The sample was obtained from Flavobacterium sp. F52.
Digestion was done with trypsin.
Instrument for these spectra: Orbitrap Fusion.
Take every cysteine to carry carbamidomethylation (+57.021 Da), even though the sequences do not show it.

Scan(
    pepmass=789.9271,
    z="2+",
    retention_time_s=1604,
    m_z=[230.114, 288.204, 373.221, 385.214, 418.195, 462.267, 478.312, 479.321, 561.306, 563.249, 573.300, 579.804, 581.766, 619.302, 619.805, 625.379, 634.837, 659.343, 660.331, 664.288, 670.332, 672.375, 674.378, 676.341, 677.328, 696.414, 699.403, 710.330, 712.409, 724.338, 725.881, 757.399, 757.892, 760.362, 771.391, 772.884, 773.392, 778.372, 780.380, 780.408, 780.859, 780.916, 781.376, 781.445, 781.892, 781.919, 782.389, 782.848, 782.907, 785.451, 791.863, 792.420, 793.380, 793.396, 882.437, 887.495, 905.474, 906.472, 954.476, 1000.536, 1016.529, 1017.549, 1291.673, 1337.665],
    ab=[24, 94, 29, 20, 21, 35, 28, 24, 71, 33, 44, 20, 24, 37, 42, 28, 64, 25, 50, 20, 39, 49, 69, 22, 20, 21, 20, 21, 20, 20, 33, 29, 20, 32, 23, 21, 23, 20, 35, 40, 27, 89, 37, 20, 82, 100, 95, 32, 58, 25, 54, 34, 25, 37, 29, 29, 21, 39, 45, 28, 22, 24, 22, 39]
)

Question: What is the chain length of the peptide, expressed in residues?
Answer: The peptide is 14 residues long.

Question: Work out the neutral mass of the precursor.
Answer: By the relation M = (m/z − 1.00728) × 2, M is 1577.840 Da.

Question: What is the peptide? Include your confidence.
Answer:
1. KLYGTENVIASDIR (0.99)

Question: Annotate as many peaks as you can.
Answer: y2 288.204, y3-18 385.214, b4 462.267, y5 561.306, b11-18^2 579.804, y12-18^2 660.331, y6 674.378, y13^2 725.881, precursor-18^2 780.916, y8 887.495, b8 905.474, b9-18 1000.536, y9 1016.529, b12 1291.673, y12 1337.665

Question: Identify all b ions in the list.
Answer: b4, b8 and b12.

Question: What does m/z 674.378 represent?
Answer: The ion at m/z 674.378 is y6, corresponding to the last 6 residues (IASDIR), charge 1+.

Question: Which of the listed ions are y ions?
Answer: y2, y5, y6, y8, y9, y12 and y13.